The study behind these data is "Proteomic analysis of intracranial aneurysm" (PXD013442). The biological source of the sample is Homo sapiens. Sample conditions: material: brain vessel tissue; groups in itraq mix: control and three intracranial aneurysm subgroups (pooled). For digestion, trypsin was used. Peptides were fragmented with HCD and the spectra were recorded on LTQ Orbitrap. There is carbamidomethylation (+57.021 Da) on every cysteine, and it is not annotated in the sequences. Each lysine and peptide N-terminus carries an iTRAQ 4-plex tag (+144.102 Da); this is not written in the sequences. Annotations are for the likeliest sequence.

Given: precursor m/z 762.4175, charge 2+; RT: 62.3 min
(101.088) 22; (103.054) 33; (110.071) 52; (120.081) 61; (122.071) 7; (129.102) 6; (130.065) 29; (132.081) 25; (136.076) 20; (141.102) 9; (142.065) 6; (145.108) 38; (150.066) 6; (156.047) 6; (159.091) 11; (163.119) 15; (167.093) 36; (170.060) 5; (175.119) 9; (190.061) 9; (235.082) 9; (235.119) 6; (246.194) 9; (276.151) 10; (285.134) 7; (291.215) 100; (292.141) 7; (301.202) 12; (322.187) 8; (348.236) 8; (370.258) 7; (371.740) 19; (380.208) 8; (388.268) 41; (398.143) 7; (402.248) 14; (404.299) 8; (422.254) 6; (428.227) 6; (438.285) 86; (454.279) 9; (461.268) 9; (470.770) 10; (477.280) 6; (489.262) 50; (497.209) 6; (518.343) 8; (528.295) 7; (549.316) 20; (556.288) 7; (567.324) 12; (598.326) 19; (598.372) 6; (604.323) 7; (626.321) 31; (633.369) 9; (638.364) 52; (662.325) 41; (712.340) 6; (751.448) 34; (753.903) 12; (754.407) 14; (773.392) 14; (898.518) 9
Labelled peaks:
- y1, 291.215
- y2, 438.285
- y3, 567.324
- y4, 638.364
- y5, 751.448
- y6, 898.518
- b1, 276.151
- b3, 489.262
- b4, 626.321
- b5, 773.392
- y3-H2O, 549.316
- a3, 461.268
- a4, 598.326
- precursor-NH3^2, 753.903
- HF internal, 285.134
- imm(H), 110.071
- imm(F), 120.081
- intact tag, 145.108
- precursor-NH3^2 M+1, 754.407
Peptide matches:
- MVNHFIAEFK: 0.99
Modifications: only the fixed ones
Chemical formula: C66[13C]6H110N16[15N]2O16S
Matched intensity: 54%
Bonds covered: 8 of 9
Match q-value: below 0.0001
Organism: Homo sapiens
Measured neutral mass: 1522.820 Da